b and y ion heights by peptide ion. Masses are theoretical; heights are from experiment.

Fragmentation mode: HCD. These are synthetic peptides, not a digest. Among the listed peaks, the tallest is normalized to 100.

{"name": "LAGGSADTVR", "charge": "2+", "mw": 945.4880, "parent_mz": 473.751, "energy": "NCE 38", "peaks": [[175.119, 24, "y1"], [185.128, 28, "b2"], [242.150, 3, "b3"], [375.235, 28, "y3"], [490.262, 12, "y4"], [561.299, 13, "y5"], [648.331, 12, "y6"], [705.353, 14, "y7"], [762.374, 100, "y8"], [833.411, 54, "y9"]]}

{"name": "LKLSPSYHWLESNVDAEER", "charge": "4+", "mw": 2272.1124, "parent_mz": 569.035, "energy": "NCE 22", "peaks": [[175.119, 3, "y1"], [217.106, 1, "y3++"], [242.186, 4, "b2"], [252.624, 6, "y4++"], [270.181, 1, "b5++"], [304.162, 12, "y2"], [310.138, 8, "y5++"], [313.697, 1, "b6++"], [355.270, 2, "b3"], [359.672, 6, "y6++"], [433.204, 21, "y3"], [442.302, 2, "b4"], [452.243, 3, "b11+++"], [460.209, 1, "y8++"], [463.758, 1, "b8++"], [481.254, 1, "b12+++"], [504.241, 48, "y4"], [519.268, 2, "b13+++"], [552.291, 4, "b14+++"], [556.798, 2, "b9++"], [611.280, 1, "y15+++"], [613.340, 9, "b10++"], [619.268, 100, "y5"], [677.861, 30, "b11++"], [718.337, 9, "y6"], [720.683, 1, "y18+++"], [721.377, 15, "b12++"], [778.399, 94, "b13++"], [789.451, 1, "b7"], [827.933, 10, "b14++"], [832.380, 1, "y7"], [885.446, 5, "b15++"], [919.412, 1, "y8"], [920.965, 1, "b16++"], [926.509, 1, "b8"], [1112.589, 1, "b9"], [1225.673, 1, "b10"]]}

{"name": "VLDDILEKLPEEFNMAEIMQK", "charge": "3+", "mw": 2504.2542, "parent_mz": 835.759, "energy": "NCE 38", "peaks": [[147.113, 29, "y1"], [213.160, 100, "b2"], [275.171, 44, "y2"], [328.187, 32, "b3"], [406.212, 70, "y3"], [443.214, 77, "b4"], [519.296, 49, "y4"], [520.305, 7, "b9++"], [556.298, 24, "b5"], [648.339, 41, "y5"], [669.382, 8, "b6"], [719.376, 59, "y6"], [733.836, 9, "y12++"], [798.424, 9, "b7"], [850.416, 28, "y7"], [926.519, 4, "b8"], [964.459, 31, "y8"], [1039.603, 23, "b9"], [1111.527, 16, "y9"], [1240.570, 12, "y10"], [1369.613, 5, "y11"], [1466.665, 52, "y12"], [1579.750, 8, "y13"]]}

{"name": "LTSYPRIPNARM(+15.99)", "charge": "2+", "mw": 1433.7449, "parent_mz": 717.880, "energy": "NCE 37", "peaks": [[166.053, 52, "y1"], [215.139, 21, "b2"], [302.171, 11, "b3"], [437.240, 10, "y7++"], [604.287, 12, "y5"], [635.357, 37, "b11++"], [718.388, 100, "b6"], [831.472, 12, "b7"], [1042.568, 13, "b9"], [1113.605, 16, "b10"]]}

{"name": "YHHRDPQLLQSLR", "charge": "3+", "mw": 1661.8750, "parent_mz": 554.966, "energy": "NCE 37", "peaks": [[175.119, 21, "y1"], [288.203, 3, "y2"], [297.648, 1, "b4++"], [301.130, 54, "b2"], [308.692, 1, "y5++"], [355.162, 13, "b5++"], [375.235, 10, "y3"], [403.688, 3, "b6++"], [438.188, 3, "b3"], [467.718, 17, "b7++"], [477.790, 2, "y8++"], [503.294, 24, "y4"], [524.260, 6, "b8++"], [580.802, 1, "b9++"], [613.354, 17, "y10++"], [616.378, 29, "y5"], [644.831, 1, "b10++"], [681.884, 100, "y11++"], [709.316, 9, "b5"], [729.462, 20, "y6"], [750.413, 6, "y12++"], [806.369, 1, "b6"], [857.520, 4, "y7"], [934.428, 3, "b7"], [954.573, 34, "y8"], [1047.512, 1, "b8"], [1069.600, 5, "y9"]]}

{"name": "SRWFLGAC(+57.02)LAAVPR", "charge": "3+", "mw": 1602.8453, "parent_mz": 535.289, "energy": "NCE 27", "peaks": [[175.119, 2, "y1"], [244.140, 1, "b2"], [257.161, 4, "y5++"], [272.172, 14, "y2"], [313.703, 5, "y6++"], [371.240, 17, "y3"], [393.718, 8, "y7++"], [409.719, 8, "b7++"], [442.277, 60, "y4"], [489.734, 12, "b8++"], [513.314, 100, "y5"], [546.276, 7, "b9++"], [577.288, 6, "b4"], [581.795, 3, "b10++"], [626.398, 38, "y6"], [680.863, 1, "y12++"], [690.372, 10, "b5"], [747.394, 10, "b6"], [786.429, 12, "y7"], [818.431, 28, "b7"], [914.488, 4, "y9"], [978.461, 34, "b8"], [1091.546, 6, "b9"]]}

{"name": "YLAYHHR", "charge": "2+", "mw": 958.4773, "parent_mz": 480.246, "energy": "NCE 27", "peaks": [[175.119, 12, "y1"], [277.155, 32, "b2"], [306.654, 8, "y4++"], [312.178, 16, "y2"], [342.172, 40, "y5++"], [348.192, 15, "b3"], [398.714, 33, "y6++"], [449.237, 22, "y3"], [511.255, 1, "b4"], [612.300, 31, "y4"], [648.314, 4, "b5"], [683.337, 100, "y5"], [785.373, 3, "b6"], [796.421, 11, "y6"]]}

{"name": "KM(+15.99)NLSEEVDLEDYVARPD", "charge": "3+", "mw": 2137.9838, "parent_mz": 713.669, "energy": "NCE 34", "peaks": [[134.045, 31, "y1"], [231.098, 100, "y2"], [276.138, 5, "b2"], [387.199, 40, "y3"], [424.695, 16, "b7++"], [458.236, 93, "y4"], [503.265, 15, "b4"], [531.742, 10, "b9++"], [557.304, 65, "y5"], [588.284, 8, "b10++"], [590.297, 14, "b5"], [719.339, 20, "b6"], [720.367, 61, "y6"], [835.394, 81, "y7"], [848.382, 47, "b7"], [947.450, 27, "b8"], [954.954, 12, "b16++"], [964.437, 49, "y8"], [1062.477, 38, "b9"], [1077.521, 11, "y9"], [1175.561, 7, "b10"], [1192.548, 13, "y10"]]}

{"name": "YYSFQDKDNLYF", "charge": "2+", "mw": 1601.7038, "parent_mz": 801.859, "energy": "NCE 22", "peaks": [[166.086, 14, "y1"], [327.134, 25, "b2"], [329.150, 74, "y2"], [414.166, 13, "b3"], [442.234, 2, "y3"], [561.234, 2, "b4"], [581.246, 15, "b9++"], [637.788, 47, "b10++"], [638.796, 2, "y10++"], [689.293, 9, "b5"], [719.320, 40, "b11++"], [720.328, 3, "y11++"], [799.398, 5, "y6"], [804.320, 7, "b6"], [914.425, 14, "y7"], [932.415, 2, "b7"], [1042.484, 13, "y8"], [1047.442, 4, "b8"], [1161.485, 18, "b9"], [1189.552, 12, "y9"], [1274.569, 100, "b10"], [1276.584, 45, "y10"], [1437.632, 7, "b11"]]}

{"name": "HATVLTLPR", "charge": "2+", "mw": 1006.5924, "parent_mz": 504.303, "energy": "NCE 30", "peaks": [[175.119, 3, "y1"], [209.103, 87, "b2"], [272.172, 5, "y2"], [310.151, 8, "b3"], [385.256, 3, "y3"], [409.219, 4, "b4"], [486.303, 11, "y4"], [522.303, 2, "b5"], [599.388, 19, "y5"], [623.351, 1, "b6"], [698.456, 19, "y6"], [736.435, 1, "b7"], [799.504, 100, "y7"], [870.541, 54, "y8"]]}